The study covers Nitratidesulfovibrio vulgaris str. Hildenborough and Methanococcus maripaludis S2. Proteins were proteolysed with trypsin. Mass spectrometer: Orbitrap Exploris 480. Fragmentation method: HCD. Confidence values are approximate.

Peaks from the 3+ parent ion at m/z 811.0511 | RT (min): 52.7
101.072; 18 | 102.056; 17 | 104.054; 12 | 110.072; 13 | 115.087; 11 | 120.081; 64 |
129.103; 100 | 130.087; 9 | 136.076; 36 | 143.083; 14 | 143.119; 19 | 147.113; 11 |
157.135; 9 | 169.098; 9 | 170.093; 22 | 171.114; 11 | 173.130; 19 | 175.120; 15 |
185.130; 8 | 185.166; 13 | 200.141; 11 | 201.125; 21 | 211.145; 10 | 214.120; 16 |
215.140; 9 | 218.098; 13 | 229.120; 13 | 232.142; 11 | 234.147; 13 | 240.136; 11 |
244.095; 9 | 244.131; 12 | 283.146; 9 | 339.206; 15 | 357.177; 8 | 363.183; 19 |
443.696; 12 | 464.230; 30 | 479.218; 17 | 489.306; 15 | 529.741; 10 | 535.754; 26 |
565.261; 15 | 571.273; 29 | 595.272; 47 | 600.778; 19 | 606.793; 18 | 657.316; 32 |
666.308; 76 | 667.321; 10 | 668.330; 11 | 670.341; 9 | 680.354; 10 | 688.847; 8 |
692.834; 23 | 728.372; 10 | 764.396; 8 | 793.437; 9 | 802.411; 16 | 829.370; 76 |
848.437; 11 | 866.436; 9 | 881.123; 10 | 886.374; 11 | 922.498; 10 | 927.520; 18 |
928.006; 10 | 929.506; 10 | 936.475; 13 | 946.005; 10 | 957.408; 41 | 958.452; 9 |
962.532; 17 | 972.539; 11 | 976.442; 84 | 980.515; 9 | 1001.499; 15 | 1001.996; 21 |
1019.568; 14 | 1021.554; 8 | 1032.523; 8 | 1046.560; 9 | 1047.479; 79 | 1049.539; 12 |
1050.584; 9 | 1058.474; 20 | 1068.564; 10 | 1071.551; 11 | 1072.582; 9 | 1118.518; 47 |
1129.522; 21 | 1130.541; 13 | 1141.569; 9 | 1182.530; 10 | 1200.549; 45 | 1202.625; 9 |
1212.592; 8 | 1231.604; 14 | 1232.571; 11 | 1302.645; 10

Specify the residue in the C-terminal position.
It is arginine (R).

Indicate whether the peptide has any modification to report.
None.

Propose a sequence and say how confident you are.
1. SGVPTVESDDAAALAAFYAMTMGR - 0.98

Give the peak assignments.
175.120 y1
232.142 y2
363.183 y3
464.230 y4
595.272 y5
666.308 y6
829.370 y7
976.442 y8
1047.479 y9
1118.518 y10
1231.604 y11
1302.645 y12
244.131 b3
670.341 b7
1058.474 b11
1200.549 b13
1182.530 b13-H2O
214.120 internal AAA
102.056 imm. E
104.054 imm. M
120.081 imm. F
136.076 imm. Y

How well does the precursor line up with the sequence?
m/z calculated: 811.0471. Resulting error: +4.9 ppm.

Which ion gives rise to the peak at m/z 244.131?
It is b3 at m/z 244.131: the first 3 residues (SGV), charge 1+.

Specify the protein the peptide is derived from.
BioF2-like acetyltransferase domain-containing protein (DVU_2898, Q727F7, Nitratidesulfovibrio vulgaris), residues 185 to 208.

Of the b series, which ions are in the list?
b3, b7, b11 and b13.